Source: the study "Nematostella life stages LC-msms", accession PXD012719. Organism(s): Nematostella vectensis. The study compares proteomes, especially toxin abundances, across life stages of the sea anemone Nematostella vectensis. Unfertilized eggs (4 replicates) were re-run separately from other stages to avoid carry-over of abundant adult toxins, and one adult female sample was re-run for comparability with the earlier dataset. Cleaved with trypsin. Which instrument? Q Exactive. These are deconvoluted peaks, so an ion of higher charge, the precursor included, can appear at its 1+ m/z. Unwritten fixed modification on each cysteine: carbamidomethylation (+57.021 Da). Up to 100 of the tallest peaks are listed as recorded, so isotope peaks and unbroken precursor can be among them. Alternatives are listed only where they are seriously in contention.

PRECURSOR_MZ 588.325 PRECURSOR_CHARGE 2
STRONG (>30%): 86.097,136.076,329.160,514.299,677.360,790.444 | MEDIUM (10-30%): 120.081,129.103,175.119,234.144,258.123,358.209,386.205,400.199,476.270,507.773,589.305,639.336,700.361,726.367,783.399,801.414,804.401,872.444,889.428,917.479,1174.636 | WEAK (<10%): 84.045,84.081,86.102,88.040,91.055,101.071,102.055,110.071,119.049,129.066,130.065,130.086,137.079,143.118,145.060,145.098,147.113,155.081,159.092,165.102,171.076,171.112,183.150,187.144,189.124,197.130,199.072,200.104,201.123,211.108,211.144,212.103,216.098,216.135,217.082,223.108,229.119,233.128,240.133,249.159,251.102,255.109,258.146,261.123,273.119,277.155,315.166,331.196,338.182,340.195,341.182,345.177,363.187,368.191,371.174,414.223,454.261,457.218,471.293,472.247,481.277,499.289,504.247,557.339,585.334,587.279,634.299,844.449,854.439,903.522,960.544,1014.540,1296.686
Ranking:
1. AGSGLLYPLER	very high, 99%
Molecular formula: C53H86N14O16
Matched intensity: 44%
Bond coverage: 7 of 10
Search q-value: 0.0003
Protein match: FACT complex subunit SSRP1 (NEMVEDRAFT_v1g110962, A7SAG6)
Taxon: Nematostella vectensis
Observed mass: 1174.635 Da
Stretches of unproven order: A1-G2, P8-E10
Peak assignments: 175.119: y1 | 514.299: y4 | 677.360: y5 | 790.444: y6 | 903.522: y7 | 960.544: y8 | 129.066: b2 | 216.098: b3 | 273.119: b4 | 386.205: b5 | 499.289: b6 | 255.109: b4-18 | 368.191: b5-18 | 481.277: b6-18 | 101.071: a2 | 358.209: a5 | 471.293: a6 | 240.133: internal SGL-18 | 258.146: internal SGL | 315.166: internal GSGL | 84.045: imm(E-18) | 86.097: imm(L/I) | 102.055: imm(E) | 136.076: imm(Y) | 137.079: imm(Y) isotope